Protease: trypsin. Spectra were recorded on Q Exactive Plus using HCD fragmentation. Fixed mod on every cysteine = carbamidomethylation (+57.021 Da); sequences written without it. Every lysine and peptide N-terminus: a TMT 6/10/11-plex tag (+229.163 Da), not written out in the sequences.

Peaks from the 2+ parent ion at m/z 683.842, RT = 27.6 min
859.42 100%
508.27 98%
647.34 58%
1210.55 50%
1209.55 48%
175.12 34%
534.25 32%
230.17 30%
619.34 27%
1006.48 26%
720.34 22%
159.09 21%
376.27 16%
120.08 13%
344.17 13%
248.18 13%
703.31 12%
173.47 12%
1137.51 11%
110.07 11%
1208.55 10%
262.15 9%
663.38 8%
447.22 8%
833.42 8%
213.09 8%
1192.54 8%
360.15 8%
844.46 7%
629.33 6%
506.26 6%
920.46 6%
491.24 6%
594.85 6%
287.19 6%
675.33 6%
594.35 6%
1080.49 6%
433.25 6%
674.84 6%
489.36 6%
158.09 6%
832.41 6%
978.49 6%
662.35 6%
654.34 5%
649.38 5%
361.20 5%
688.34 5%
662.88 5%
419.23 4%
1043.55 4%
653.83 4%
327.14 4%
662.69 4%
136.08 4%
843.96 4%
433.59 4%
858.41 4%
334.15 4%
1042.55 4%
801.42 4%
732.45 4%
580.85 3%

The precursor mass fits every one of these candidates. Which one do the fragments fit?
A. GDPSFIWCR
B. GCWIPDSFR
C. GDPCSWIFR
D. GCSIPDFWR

Answer: D
b and y ions matched to peaks: 3 for A, 5 for B, 3 for C and 13 for D.

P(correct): 0.99
What each peak is: 859.42 b6 | 508.27 y3 | 647.34 b4 | 175.12 y1 | 534.25 b3 | 230.17 intact tag | 619.34 a4 | 1006.48 b7 | 720.34 y5 | 159.09 imm(W) | 120.08 imm(F) | 344.17 y2-NH3 | 703.31 y5-NH3 | 447.22 b2 | 833.42 y6 | 213.09 internal-PD | 360.15 internal-PDF | 629.33 b4-H2O | 506.26 a3 | 920.46 y7 | 491.24 y3-NH3 | 287.19 b1 | 675.33 parent-NH3^2 | 1080.49 y8 | 674.84 parent-H2O^2 | 158.09 y1-NH3 | 978.49 a7 | 361.20 y2 | 419.23 a2 | 334.15 internal-FW